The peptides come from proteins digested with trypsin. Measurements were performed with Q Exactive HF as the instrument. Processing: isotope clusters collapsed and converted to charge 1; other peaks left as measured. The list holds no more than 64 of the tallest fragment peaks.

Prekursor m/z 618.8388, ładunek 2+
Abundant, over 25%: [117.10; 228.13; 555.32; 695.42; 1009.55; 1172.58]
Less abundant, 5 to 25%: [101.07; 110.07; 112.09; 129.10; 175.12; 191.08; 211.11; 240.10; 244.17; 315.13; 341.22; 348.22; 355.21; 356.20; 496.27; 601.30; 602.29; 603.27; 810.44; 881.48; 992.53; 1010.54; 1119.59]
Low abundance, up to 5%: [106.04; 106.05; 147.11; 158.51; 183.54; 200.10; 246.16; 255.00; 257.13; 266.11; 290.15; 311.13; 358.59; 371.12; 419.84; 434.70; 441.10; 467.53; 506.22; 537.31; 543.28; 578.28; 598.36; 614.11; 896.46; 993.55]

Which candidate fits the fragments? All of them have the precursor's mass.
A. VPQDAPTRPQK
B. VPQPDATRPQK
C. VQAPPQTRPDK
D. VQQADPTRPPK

It's D: VQQADPTRPPK. A count of matched b and y ions gives 1 for A, 1 for B, 3 for C and 12 for D.

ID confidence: confident, 99%
Ion assignments:
mz,ion
147.11,y_1
244.17,y_2
341.22,y_3
598.36,y_5
695.42,y_6
348.22,y_6^2
810.44,y_7
881.48,y_8
1009.55,y_9
228.13,b_2
356.20,b_3
896.46,b_8
129.10,y_1-18
992.53,y_9-17
496.27,y_9-18^2
1119.59,y_10-18
211.11,b_2-17
200.10,internal QA
257.13,internal QQ
315.13,internal QAD
355.21,internal PTR
101.07,imm. Q
112.09,imm. R-17